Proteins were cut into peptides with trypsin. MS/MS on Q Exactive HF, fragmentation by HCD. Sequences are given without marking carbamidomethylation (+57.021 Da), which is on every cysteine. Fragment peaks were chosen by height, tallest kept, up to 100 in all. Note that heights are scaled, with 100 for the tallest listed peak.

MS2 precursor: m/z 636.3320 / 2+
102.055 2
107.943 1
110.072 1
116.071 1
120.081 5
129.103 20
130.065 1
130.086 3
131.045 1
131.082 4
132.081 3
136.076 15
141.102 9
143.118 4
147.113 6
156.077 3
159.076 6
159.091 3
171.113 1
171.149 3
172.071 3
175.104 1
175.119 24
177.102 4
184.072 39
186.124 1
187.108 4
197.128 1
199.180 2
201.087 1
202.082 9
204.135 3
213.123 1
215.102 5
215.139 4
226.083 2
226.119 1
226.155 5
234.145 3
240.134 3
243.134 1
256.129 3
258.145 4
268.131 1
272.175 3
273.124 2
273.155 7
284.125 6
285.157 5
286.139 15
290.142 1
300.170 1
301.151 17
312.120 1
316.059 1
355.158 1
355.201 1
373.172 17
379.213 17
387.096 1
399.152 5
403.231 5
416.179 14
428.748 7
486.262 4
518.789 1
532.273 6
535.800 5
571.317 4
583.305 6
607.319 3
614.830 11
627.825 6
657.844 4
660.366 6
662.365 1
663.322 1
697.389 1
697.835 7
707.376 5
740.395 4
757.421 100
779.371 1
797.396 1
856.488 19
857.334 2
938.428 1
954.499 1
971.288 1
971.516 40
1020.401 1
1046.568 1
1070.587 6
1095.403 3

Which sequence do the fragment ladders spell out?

For precursor m/z 636.3320 and charge 2+: neutral mass 1270.649 Da.

Reading from the C-terminal end, the y series starts at water plus a proton (19.018):
y1 175.119: +156.101 = R
y3 403.231: +228.112 = possibly D + L/I, or E + V, or M + P
y4 532.273: +129.042 = E
y5 660.366: +128.093 = K
y6 757.421: +97.055 = P
y7 856.488: +99.067 = V
y8 971.516: +115.028 = D
y9 1070.587: +99.071 = V
Step from the last y ion to MH+: 201.07 = possibly N + S

Beginning at a proton (1.007), read the b ions from the N-terminus:
b1 131.045: +130.038 = S with the terminal +43.01
b2 202.082: +71.037 = A
b3 301.151: +99.069 = V
b4 416.179: +115.028 = D
b ion 740.395: +324.216 = an open gap

These steps get as far as (carb)-SAVDVPKE<228.112>R, leaving the gaps open.

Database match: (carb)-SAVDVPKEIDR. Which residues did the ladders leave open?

Gap 228.112 -> ID (228.111)
Calculated mass 1270.652 Da; observed 1270.649 Da.

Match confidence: 90%
Fragment ions:
  102.055 imm(E)
  131.045 b1
  143.118 AV-CO internal
  171.113 AV internal
  175.119 y1
  184.072 b2-H2O
  187.108 VD-CO internal
  197.128 VP internal
  202.082 b2
  215.102 VD internal
  215.139 EI-CO internal
  226.155 PK internal
  240.134 KE-H2O internal
  243.134 EI internal
  258.145 KE internal
  273.155 a3
  286.139 AVD internal
  301.151 b3
  379.213 y6(2+)
  403.231 y3
  416.179 b4
  428.748 y7(2+)
  486.262 y8(2+)
  532.273 y4
  535.800 y9(2+)
  571.317 y10(2+)
  583.305 PKEID internal
  627.825 precursor-NH3(2+)
  660.366 y5
  740.395 b7
  757.421 y6
  856.488 y7
  971.516 y8
  1070.587 y9